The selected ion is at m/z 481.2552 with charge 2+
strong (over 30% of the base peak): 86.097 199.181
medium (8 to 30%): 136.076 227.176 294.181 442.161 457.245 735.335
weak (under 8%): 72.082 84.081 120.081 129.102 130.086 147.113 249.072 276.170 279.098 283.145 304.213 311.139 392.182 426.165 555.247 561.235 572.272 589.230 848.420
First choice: LLYDYFK
Certainty: very strong, 99%
Next best: none in contention
PTMs: none; Chemical formula: C49H68N8O12; Theoretical neutral mass: 960.4957 Da; Bond coverage: 6 of 6; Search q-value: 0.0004; Protein's organism: Synechocystis sp.; Measured neutral mass: 960.496 Da; Order not fixed by the main ion series: none
Interpreted peaks:
- 84.081: immonium K-NH3
- 86.097: immonium L/I
- 120.081: immonium F
- 129.102: y1-H2O
- 130.086: y1-NH3
- 136.076: immonium Y
- 147.113: y1
- 199.181: a2
- 227.176: b2
- 276.170: y2-H2O
- 279.098: YD internal
- 283.145: YF-CO internal
- 294.181: y2
- 311.139: YF internal
- 392.182: LYD internal
- 426.165: DYF internal
- 442.161: YDY internal
- 457.245: y3
- 555.247: y4-NH3
- 572.272: y4
- 589.230: YDYF internal
- 735.335: y5
- 848.420: y6

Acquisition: The origin of the sample is Synechocystis sp. PCC 6803 substr. GT-I. Conditions of this sample: strain: PCC 6803 substrain GT-I; material: cells; medium: BG-11; setting: turbidostat photobioreactor, artificial day-night light regime, 7% CO2. The digest was prepared with trypsin. Acquisition details: instrument Q Exactive HF, fragmentation HCD.